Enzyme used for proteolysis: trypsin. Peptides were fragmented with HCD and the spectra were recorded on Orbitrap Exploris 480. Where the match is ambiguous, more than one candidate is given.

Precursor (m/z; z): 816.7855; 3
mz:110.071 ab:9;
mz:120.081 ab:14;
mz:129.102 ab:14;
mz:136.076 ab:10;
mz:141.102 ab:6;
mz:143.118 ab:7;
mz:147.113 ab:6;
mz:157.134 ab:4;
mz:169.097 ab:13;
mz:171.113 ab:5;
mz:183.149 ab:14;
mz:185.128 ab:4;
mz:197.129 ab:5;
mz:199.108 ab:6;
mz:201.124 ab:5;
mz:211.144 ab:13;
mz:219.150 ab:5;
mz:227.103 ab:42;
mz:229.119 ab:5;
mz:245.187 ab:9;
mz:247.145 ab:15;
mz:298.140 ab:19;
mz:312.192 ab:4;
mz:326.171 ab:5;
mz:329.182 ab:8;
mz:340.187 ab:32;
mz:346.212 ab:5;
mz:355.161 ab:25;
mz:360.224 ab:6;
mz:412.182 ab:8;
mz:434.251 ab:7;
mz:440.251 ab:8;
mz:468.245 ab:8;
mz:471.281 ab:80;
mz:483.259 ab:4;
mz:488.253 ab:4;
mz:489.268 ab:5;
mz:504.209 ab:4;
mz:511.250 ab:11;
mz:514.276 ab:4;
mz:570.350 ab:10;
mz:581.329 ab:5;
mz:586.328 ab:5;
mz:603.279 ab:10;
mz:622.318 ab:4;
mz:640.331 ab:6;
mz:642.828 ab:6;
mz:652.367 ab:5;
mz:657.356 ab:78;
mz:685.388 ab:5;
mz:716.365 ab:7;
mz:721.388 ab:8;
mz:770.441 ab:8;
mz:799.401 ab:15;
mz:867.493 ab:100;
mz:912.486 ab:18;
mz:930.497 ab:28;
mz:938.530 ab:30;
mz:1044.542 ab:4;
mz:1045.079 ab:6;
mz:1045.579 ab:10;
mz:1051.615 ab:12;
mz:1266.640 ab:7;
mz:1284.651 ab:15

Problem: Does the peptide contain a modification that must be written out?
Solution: Yes. Mods: oxidation on M5.

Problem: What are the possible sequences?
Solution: LDAGM(+15.99)VLTLPAEGLLAPLPAENVK
Probability: 99%
Could also be: -

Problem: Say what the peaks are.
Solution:
- y8, 867.493
- y6, 657.356
- y9, 938.530
- b9, 930.497
- internal PAEG, 355.161
- internal PAE, 298.140
- b9-H2O, 912.486
- b13, 1284.651
- b8-H2O, 799.401
- internal LP-CO, 183.149
- y1-H2O, 129.102
- internal PA, 169.097
- internal LP, 211.144
- y10, 1051.615
- internal PAENV, 511.250
- b6, 603.279
- y7, 770.441
- y6++, 329.182
- internal PAEN, 412.182
- internal PAEGL, 468.245
- y8++, 434.251
- b13-H2O, 1266.640
- b7, 716.365
- internal GL-CO, 143.118
- y1, 147.113
- y3, 360.224
- internal PA-CO, 141.102
- y6-NH3, 640.331
- y4, 489.268
- a2, 201.124
- internal GL, 171.113
- b7-CH4SO, 652.367
- internal PAEGLL, 581.329
- b2, 229.119
- internal LA, 185.128
- internal LA-CO, 157.134
- b5, 504.209
- internal PLPAEN, 622.318
- internal TLP, 312.192

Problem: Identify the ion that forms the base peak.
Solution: The identity of the m/z 867.493 peak is y8: the last 8 residues (PLPAENVK), charge 1+.